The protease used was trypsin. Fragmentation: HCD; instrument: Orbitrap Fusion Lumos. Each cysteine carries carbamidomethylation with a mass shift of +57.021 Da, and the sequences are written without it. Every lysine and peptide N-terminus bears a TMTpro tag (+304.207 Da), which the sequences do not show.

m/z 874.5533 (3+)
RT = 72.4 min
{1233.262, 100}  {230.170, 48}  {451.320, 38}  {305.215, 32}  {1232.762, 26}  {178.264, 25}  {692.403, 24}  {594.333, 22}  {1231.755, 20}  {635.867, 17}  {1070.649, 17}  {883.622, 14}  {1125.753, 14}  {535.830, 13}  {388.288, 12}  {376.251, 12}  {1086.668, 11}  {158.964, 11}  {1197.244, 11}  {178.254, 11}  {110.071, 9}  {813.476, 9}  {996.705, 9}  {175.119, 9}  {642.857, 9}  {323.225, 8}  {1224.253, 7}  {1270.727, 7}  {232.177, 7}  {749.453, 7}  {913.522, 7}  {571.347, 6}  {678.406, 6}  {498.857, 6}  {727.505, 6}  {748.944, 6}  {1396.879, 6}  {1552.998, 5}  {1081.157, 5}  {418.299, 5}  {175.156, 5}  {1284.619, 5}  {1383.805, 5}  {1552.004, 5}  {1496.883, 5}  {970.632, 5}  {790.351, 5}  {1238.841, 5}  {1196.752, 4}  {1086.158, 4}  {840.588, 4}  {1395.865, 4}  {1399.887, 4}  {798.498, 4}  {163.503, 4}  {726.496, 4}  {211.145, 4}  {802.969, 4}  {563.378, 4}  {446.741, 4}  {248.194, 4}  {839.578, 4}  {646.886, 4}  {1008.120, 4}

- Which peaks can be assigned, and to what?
    451.320 y1
  883.622 y2
  996.705 y3
  498.857 y3²⁺
  1125.753 y4
  563.378 y4²⁺
  1238.841 y5
  1552.004 y8
  376.251 b1
  1070.649 b4
  535.830 b4²⁺
  571.347 b5²⁺
  1270.727 b6
  635.867 b6²⁺
  1383.805 b7
  692.403 b7²⁺
  1496.883 b8
  748.944 b8²⁺
  813.476 b9²⁺
  1086.158 b11²⁺
  305.215 tag ion
  749.453 b8²⁺ iso1
  1086.668 b11²⁺ iso1
  1552.998 y8 iso1

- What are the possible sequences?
  AKFDAELLEIKK
P(correct): 99%
Other candidates: none

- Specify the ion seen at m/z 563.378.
  mz=563.378; ion=y4²⁺; description=the last 4 residues (EIKK), charge 2+

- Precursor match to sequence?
  Theoretical m/z 874.5509; mass error +2.7 ppm.

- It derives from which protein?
  RWD domain-containing protein 1 (Rwdd1, Q9CQK7), residues 156 to 167.

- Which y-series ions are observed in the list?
  y1, y2, y3, y4, y5 and y8.